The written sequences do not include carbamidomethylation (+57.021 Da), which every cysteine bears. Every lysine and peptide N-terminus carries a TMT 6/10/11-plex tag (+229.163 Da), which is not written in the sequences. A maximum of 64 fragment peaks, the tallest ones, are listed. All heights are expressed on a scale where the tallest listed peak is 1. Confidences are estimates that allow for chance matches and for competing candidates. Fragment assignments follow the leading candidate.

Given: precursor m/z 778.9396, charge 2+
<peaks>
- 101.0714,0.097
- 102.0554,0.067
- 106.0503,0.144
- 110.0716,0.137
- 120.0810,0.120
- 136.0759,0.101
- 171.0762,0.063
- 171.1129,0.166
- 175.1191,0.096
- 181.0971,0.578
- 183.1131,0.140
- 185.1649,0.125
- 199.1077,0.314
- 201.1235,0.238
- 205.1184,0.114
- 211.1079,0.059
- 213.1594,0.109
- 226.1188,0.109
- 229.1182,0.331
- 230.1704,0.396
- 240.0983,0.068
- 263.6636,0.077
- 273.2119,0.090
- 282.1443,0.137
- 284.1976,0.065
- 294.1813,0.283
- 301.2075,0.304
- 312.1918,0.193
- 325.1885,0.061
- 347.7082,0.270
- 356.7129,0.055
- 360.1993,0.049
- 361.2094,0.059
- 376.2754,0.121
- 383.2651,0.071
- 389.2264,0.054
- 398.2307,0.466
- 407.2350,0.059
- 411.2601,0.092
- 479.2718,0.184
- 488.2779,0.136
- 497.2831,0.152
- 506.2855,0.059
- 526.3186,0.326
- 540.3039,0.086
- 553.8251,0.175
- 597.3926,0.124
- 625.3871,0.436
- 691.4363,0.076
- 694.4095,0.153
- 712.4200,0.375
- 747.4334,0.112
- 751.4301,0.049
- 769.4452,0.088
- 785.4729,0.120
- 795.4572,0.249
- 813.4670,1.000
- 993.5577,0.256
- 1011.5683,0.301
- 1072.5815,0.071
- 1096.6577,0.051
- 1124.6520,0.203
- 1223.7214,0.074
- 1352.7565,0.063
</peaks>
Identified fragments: y1 = 106.0503; y2 = 205.1184; b1 = 301.2075; b3 = 526.3186; b4 = 625.3871; b5 = 712.4200; b6 = 813.4670; b8 = 1011.5683; b9 = 1124.6520; b10 = 1223.7214; b11 = 1352.7565; b5-H2O = 694.4095; b6-H2O = 795.4572; b8-H2O = 993.5577; a1 = 273.2119; a4 = 597.3926; a6 = 785.4729; a9 = 1096.6577; internal-PTL-H2O = 294.1813; internal-PTL = 312.1918; internal-PQV = 325.1885; internal-PTLV = 411.2601; internal-PTLVE = 540.3039; imm(Q) = 101.0714; imm(E) = 102.0554; tag ion = 230.1704
Matches:
  APQVSTPTLVEVS	0.99
Calculated monoisotopic mass: 1555.8660 Da
Error: -0.9 ppm
Intensity explained: 51%
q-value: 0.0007
Organism: Canis lupus
Measured neutral mass: 1555.865 Da
Peptide ends: one end was not made by the enzyme

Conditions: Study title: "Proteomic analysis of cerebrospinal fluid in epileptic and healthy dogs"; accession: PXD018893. Organism(s): Canis lupus familiaris. CSF proteins (35 µg) reduced, alkylated, acetone-precipitated, trypsin-digested, TMT sixplex labelled with pooled internal standard; nanoLC on 50 cm PepMap C18, 120 min gradient, Q Exactive Plus positive mode DDA Top8 with HCD. Sample conditions: material: cerebrospinal fluid. The digesting enzyme was trypsin. Recorded on Q Exactive Plus.